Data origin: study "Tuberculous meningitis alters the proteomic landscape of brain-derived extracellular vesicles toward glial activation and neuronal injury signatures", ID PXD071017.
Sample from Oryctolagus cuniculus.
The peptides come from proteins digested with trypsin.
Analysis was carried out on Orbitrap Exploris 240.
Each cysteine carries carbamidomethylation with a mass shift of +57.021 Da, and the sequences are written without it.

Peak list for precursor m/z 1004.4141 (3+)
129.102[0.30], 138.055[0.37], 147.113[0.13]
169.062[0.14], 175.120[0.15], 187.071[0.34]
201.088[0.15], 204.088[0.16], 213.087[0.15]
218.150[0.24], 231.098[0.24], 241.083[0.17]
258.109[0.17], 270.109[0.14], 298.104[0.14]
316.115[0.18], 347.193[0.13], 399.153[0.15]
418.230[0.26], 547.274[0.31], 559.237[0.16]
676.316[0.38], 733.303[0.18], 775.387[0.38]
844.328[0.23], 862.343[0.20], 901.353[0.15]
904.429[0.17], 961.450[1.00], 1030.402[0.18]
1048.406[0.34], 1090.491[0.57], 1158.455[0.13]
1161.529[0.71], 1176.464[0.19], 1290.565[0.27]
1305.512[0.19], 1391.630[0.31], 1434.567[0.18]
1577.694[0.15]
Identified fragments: y9 (961.450), y11 (1161.529), y10 (1090.491), y6 (676.316), y7 (775.387), b2 (187.071), b10 (1048.406), y5 (547.274), y13 (1391.630), y1-H2O (129.102), y12 (1290.565), y4 (418.230), y2 (218.150), ET internal (231.098), b8-H2O (844.328), b8 (862.343), b12 (1305.512), b11 (1176.464), EGE internal (316.115), b7 (733.303), b10-H2O (1030.402), b13 (1434.567), EQ internal (258.109), y8 (904.429), b9-H2O (901.353), EA internal (201.088), y15 (1577.694), ET-H2O internal (213.087), EGE-H2O internal (298.104), b2-H2O (169.062), y3 (347.193), y1 (147.113), b11-H2O (1158.455)
Call: EGSSEKDEGEQEEGETEAEGEVEEAEAK
Assignment confidence: 99%
Modified residues: none; Formula: C118H183N31O61; Monoisotopic mass: 3010.2171 Da; Precursor error: +1.1 ppm; Share of listed intensity explained: 87%; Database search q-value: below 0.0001; From protein: IF rod domain-containing protein (G1TPK8); Location: 396-423; Taxon: Oryctolagus cuniculus; Measured neutral mass: 3010.220 Da